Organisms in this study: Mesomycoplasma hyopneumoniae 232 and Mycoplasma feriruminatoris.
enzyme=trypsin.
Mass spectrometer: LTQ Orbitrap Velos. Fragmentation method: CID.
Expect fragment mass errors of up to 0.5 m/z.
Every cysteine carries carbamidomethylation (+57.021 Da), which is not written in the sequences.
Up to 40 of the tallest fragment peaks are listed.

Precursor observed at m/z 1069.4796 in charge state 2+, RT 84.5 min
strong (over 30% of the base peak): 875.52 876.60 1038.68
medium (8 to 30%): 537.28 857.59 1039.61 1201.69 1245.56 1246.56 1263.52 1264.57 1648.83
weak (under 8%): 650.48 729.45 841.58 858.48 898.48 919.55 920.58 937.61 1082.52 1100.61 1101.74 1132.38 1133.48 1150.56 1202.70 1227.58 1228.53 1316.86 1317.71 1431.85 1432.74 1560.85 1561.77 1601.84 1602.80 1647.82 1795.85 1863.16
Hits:
#1 ITEFSEDDYYPQINFEK (0.99)
Calculated mass: 2136.9528 Da
Precursor mass error: -3.8 ppm
Matched intensity: 88%
Backbone bonds with an ion: 10 of 16
Order not fixed by the main ion series: I1-F4, P11-Q12, N14-F15, E16-K17
Fragment matches:
mz,ion
537.28,y4
650.48,y5
857.59,y7-H2O
875.52,y7
876.60,y7 isotope
919.55,b8-H2O
937.61,b8
1038.68,y8
1039.61,y8 isotope
1082.52,b9-H2O
1100.61,b9
1201.69,y9
1202.70,y9 isotope
1245.56,b10-H2O
1246.56,b10-H2O isotope
1263.52,b10
1264.57,b10 isotope
1316.86,y10
1317.71,y10 isotope
1431.85,y11
1560.85,y12
1561.77,y12 isotope
1601.84,b13
1602.80,b13 isotope
1647.82,y13
1648.83,y13 isotope
1863.16,b15